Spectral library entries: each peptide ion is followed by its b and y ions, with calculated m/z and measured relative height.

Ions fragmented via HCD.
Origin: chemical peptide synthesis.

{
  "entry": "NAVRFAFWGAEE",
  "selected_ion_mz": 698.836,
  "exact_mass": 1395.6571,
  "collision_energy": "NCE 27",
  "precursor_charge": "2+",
  "mz_array": [148.0604, 186.0873, 277.1030, 285.1557, 348.1401, 405.1616, 441.2568, 496.7587, 525.2694, 560.7880, 588.3253, 591.2409, 625.3093, 659.3624, 738.3093, 806.4308, 992.5101, 1049.5316, 1112.5160, 1120.5687, 1211.5844, 1249.6113],
  "intensity_array": [29, 13, 45, 10, 14, 25, 12, 11, 70, 20, 5, 35, 10, 42, 10, 82, 88, 49, 14, 100, 10, 21],
  "annotation": ["y1", "b2", "y2", "b3", "y3", "y4", "b4", "b8^2", "b9^2", "b10^2", "b5", "y5", "b11^2", "b6", "y6", "b7", "b8", "b9", "y9", "b10", "y10", "b11"]
}

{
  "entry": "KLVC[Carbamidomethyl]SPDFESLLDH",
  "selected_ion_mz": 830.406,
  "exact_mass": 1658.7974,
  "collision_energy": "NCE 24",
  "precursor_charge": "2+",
  "mz_array": [156.0768, 242.1863, 271.1037, 341.2547, 384.1878, 497.2718, 501.2854, 582.2737, 584.3038, 588.3174, 660.2823, 695.3578, 709.8165, 713.3464, 752.8712, 766.3585, 800.3971, 860.4149, 947.4655, 1072.4945, 1076.5081, 1159.5266, 1163.5402, 1276.6241, 1319.5573, 1389.7083, 1418.6256, 1504.7352, 1531.7097],
  "intensity_array": [100, 22, 84, 42, 30, 9, 28, 7, 24, 37, 7, 3, 13, 9, 5, 15, 24, 26, 7, 60, 16, 33, 8, 15, 27, 22, 14, 23, 3],
  "annotation": ["y1", "b2", "y2", "b3", "y3", "y4", "b4", "b10^2", "y5", "b5", "y11^2", "b12^2", "y12^2", "y6", "b13^2", "y13^2", "b7", "y7", "b8", "y9", "b9", "y10", "b10", "b11", "y11", "b12", "y12", "b13", "y13"]
}

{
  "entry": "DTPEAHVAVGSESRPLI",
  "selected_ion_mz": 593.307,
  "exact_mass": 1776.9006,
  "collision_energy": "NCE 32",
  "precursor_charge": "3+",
  "mz_array": [132.1019, 217.0819, 245.1860, 342.2387, 375.6745, 401.2269, 411.1931, 429.7376, 479.2718, 489.2380, 498.3398, 585.3719, 632.8541, 651.2733, 668.3726, 714.4145, 718.8419, 732.8939, 750.3417, 781.4203, 801.4465, 821.3788, 823.9103, 858.4680, 920.4472, 957.5364, 977.4687, 1028.5735, 1127.6418, 1264.7008],
  "intensity_array": [18, 82, 3, 14, 1, 6, 3, 3, 6, 6, 8, 64, 15, 4, 12, 28, 2, 5, 6, 97, 28, 12, 2, 100, 4, 31, 4, 43, 15, 1],
  "annotation": ["y1", "b2", "y2", "y3", "b7^2", "y7^2", "b8^2", "y8^2", "y9^2", "b10^2", "y4", "y5", "y12^2", "b6", "y13^2", "y6", "b14^2", "y14^2", "b7", "y15^2", "y7", "b8", "b16^2", "y8", "b9", "y9", "b10", "y10", "y11", "y12"]
}

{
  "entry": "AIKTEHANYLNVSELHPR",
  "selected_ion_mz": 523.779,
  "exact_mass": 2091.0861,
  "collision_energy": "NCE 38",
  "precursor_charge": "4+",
  "mz_array": [175.1190, 185.1284, 205.1190, 261.6610, 272.1717, 340.6899, 369.6983, 376.2085, 409.2306, 419.2325, 433.2299, 514.7616, 522.3147, 543.3137, 571.3036, 614.3276, 628.3251, 651.3573, 680.3726, 721.3754, 738.3893, 751.4097, 837.4577, 865.4526, 951.5007, 1028.5160, 1064.5847, 1255.6429],
  "intensity_array": [29, 17, 15, 5, 82, 11, 10, 3, 45, 7, 17, 23, 45, 5, 7, 4, 9, 46, 6, 10, 100, 3, 22, 6, 32, 5, 5, 2],
  "annotation": ["y1", "b2", "y3^2", "y4^2", "y2", "b6^2", "y6^2", "b7^2", "y3", "y7^2", "b8^2", "b9^2", "y4", "b5", "b10^2", "y10^2", "b11^2", "y5", "b6", "b13^2", "y6", "b7", "y7", "b8", "y8", "b9", "y9", "b11"]
}

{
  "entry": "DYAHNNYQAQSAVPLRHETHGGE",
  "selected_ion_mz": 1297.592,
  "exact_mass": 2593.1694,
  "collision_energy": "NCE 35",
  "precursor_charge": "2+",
  "mz_array": [279.0975, 399.1623, 487.1936, 500.2100, 601.2365, 629.2526, 715.2794, 766.3115, 878.3428, 922.4126, 983.4694, 997.4774, 1006.4013, 1035.4966, 1047.9906, 1054.4988, 1077.4385, 1098.5145, 1123.0283, 1132.5494, 1158.5469, 1167.0439, 1195.5547, 1205.4971, 1224.0654, 1231.6178, 1240.0785, 1292.5291, 1302.6549, 1363.5662, 1389.6870, 1462.6345, 1517.7455, 1588.7826],
  "intensity_array": [7, 35, 41, 26, 41, 11, 30, 20, 28, 12, 2, 3, 20, 2, 5, 14, 15, 2, 29, 100, 20, 10, 4, 9, 5, 16, 15, 3, 9, 5, 12, 9, 6, 4],
  "annotation": ["b2", "y4", "b4", "y5", "b5", "y6", "b6", "y7", "b7", "y8", "b17^2", "y18^2", "b8", "y9", "b18^2", "y19^2", "b9", "b19^2", "y20^2", "y10", "y21^2", "b20^2", "b21^2", "b10", "b22^2", "y11", "y22^2", "b11", "y12", "b12", "y13", "b13", "y14", "y15"]
}

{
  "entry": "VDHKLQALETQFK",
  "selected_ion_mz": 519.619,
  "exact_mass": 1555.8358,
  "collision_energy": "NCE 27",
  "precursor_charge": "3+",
  "mz_array": [147.1128, 215.1026, 294.1812, 297.1739, 352.1616, 361.2032, 383.2107, 396.7218, 418.7292, 422.2398, 453.2638, 480.2565, 517.7851, 523.2875, 539.3006, 568.3090, 593.3406, 603.3481, 632.3383, 652.3301, 671.8775, 705.8724, 721.3992, 729.3910, 765.4141, 792.4363, 836.4512, 905.5203, 964.5098, 1034.5629, 1077.5939, 1205.6888],
  "intensity_array": [14, 20, 17, 2, 8, 4, 7, 22, 1, 5, 24, 5, 11, 37, 1, 6, 6, 25, 9, 64, 100, 3, 9, 72, 31, 7, 29, 2, 6, 1, 9, 3],
  "annotation": ["y1", "b2", "y2", "b5^2", "b3", "b6^2", "y6^2", "b7^2", "y7^2", "y3", "b8^2", "b4", "b9^2", "y4", "y9^2", "b10^2", "b5", "y10^2", "b11^2", "y5", "y11^2", "b12^2", "b6", "y12^2", "y6", "b7", "y7", "b8", "y8", "b9", "y9", "y10"]
}

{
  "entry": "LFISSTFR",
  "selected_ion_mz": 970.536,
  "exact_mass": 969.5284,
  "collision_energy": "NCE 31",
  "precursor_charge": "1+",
  "mz_array": [175.1190, 261.1598, 322.1874, 374.2438, 423.2350, 461.2758, 510.2671, 597.2991, 649.3555, 710.3832],
  "intensity_array": [100, 51, 25, 23, 15, 21, 14, 12, 11, 12],
  "annotation": ["y1", "b2", "y2", "b3", "y3", "b4", "y4", "y5", "b6", "y6"]
}

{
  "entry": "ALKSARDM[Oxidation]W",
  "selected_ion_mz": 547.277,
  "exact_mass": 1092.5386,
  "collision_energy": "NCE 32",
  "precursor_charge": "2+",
  "mz_array": [185.1284, 205.0972, 313.2234, 352.1326, 371.7140, 400.2554, 445.2317, 455.2160, 511.7580, 623.2606, 627.3937, 694.2977, 742.4206, 781.3298, 889.4560, 909.4247, 1022.5088],
  "intensity_array": [11, 4, 2, 3, 3, 6, 4, 56, 13, 4, 2, 17, 5, 100, 2, 47, 2],
  "annotation": ["b2", "y1", "b3", "y2", "b7^2", "b4", "b8^2", "y7^2", "y8^2", "y4", "b6", "y5", "b7", "y6", "b8", "y7", "y8"]
}

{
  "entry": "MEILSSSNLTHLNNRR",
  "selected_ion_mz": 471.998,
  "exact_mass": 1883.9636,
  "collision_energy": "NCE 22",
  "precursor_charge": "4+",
  "mz_array": [261.0904, 374.1744, 379.8794, 405.2281, 408.8900, 437.9007, 455.7519, 466.9114, 487.2585, 504.6061, 512.2939, 542.3008, 569.3154, 574.2905, 585.3150, 612.8314, 656.3475, 699.8635, 756.4055, 862.3975],
  "intensity_array": [52, 15, 1, 5, 4, 7, 19, 36, 4, 38, 10, 35, 14, 2, 7, 14, 25, 100, 29, 1],
  "annotation": ["b2", "b3", "y9^3", "y6^2", "y10^3", "y11^3", "y7^2", "y12^3", "b4", "y13^3", "y8^2", "y14^3", "y9^2", "b5", "y15^3", "y10^2", "y11^2", "y12^2", "y13^2", "b8"]
}

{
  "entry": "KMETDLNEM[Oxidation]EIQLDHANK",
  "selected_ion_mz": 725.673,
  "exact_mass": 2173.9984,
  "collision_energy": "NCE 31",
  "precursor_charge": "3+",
  "mz_array": [147.1128, 260.1427, 261.1557, 332.1928, 349.1850, 359.6756, 389.1853, 413.2143, 416.6971, 469.2518, 469.7563, 481.2184, 490.2330, 534.2776, 554.7361, 584.2787, 605.2599, 607.7953, 619.2574, 672.3167, 697.3628, 718.3440, 729.3381, 785.8801, 825.4213, 832.3869, 843.3936, 853.8842, 893.9174, 938.5054, 957.9323, 958.4387, 961.4295, 1014.9537, 1023.9590, 1067.5480, 1108.4650, 1214.5834, 1237.5076, 1343.6260, 1350.5916, 1457.6689, 1706.7611],
  "intensity_array": [29, 13, 32, 27, 5, 3, 19, 13, 4, 53, 18, 23, 9, 6, 22, 57, 35, 12, 22, 13, 73, 40, 13, 9, 100, 36, 4, 3, 9, 51, 4, 25, 53, 10, 23, 31, 16, 12, 36, 5, 9, 4, 3],
  "annotation": ["y1", "b2", "y2", "y3", "y6^2", "b6^2", "b3", "y7^2", "b7^2", "y4", "y8^2", "b8^2", "b4", "y9^2", "b9^2", "y5", "b5", "y10^2", "b10^2", "y11^2", "y6", "b6", "y12^2", "y13^2", "y7", "b7", "y14^2", "b14^2", "y15^2", "y8", "b16^2", "y16^2", "b8", "b17^2", "y17^2", "y9", "b9", "y10", "b10", "y11", "b11", "y12", "b14"]
}

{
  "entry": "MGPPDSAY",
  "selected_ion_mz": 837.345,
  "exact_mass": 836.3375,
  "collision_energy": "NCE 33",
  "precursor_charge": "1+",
  "mz_array": [182.0812, 189.0692, 286.1220, 383.1747, 498.2017, 552.2300, 585.2337, 649.2828, 656.2708, 706.3043],
  "intensity_array": [2, 2, 18, 2, 3, 17, 3, 100, 6, 5],
  "annotation": ["y1", "b2", "b3", "b4", "b5", "y5", "b6", "y6", "b7", "y7"]
}

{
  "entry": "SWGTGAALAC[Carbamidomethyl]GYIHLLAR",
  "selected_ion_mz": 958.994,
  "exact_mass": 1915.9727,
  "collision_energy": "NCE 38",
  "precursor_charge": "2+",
  "mz_array": [175.1190, 246.1561, 274.1186, 331.1401, 359.2401, 432.1878, 472.3242, 551.7949, 560.2463, 587.3135, 609.3831, 631.2834, 679.3741, 722.4672, 885.5305, 942.5519, 1102.5826, 1173.6198, 1286.7037, 1357.7408, 1428.7781, 1485.7994, 1586.8472, 1643.8687],
  "intensity_array": [18, 16, 29, 10, 23, 4, 20, 5, 1, 4, 39, 10, 2, 19, 12, 45, 63, 100, 52, 43, 13, 19, 2, 7],
  "annotation": ["y1", "y2", "b2", "b3", "y3", "b4", "y4", "y9^2", "b6", "y10^2", "y5", "b7", "y12^2", "y6", "y7", "y8", "y9", "y10", "y11", "y12", "y13", "y14", "y15", "y16"]
}

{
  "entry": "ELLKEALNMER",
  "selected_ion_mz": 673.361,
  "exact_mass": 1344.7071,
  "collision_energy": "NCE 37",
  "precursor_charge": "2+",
  "mz_array": [175.1190, 243.1339, 304.1616, 435.2020, 484.3130, 495.7555, 549.2449, 552.2975, 608.8395, 613.3555, 662.3290, 684.3926, 733.3661, 862.4088, 990.5037, 1103.5878],
  "intensity_array": [19, 33, 3, 5, 1, 16, 12, 3, 1, 3, 19, 2, 60, 100, 52, 22],
  "annotation": ["y1", "b2", "y2", "y3", "b4", "y8^2", "y4", "y9^2", "y10^2", "b5", "y5", "b6", "y6", "y7", "y8", "y9"]
}

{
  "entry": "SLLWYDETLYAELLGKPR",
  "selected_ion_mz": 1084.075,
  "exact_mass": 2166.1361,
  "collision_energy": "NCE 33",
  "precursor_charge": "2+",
  "mz_array": [175.1190, 201.1234, 272.1717, 314.2074, 400.2667, 457.2881, 500.2867, 570.3722, 630.8691, 663.3501, 683.4563, 695.3904, 752.9039, 778.3770, 812.4988, 834.4356, 883.5359, 907.4196, 927.4753, 948.4931, 984.0173, 1008.4673, 1046.5994, 1121.5514, 1159.6833, 1260.7311, 1284.6146, 1389.7737, 1504.8005, 1667.8639, 1853.9432, 1967.0273],
  "intensity_array": [9, 86, 63, 78, 9, 48, 41, 26, 2, 10, 30, 2, 4, 4, 30, 13, 65, 3, 21, 4, 11, 6, 100, 3, 46, 55, 2, 38, 87, 86, 23, 3],
  "annotation": ["y1", "b2", "y2", "b3", "y3", "y4", "b4", "y5", "y11^2", "b5", "y6", "y12^2", "y13^2", "b6", "y7", "y14^2", "y8", "b7", "y15^2", "b16^2", "y16^2", "b8", "y9", "b9", "y10", "y11", "b10", "y12", "y13", "y14", "y15", "y16"]
}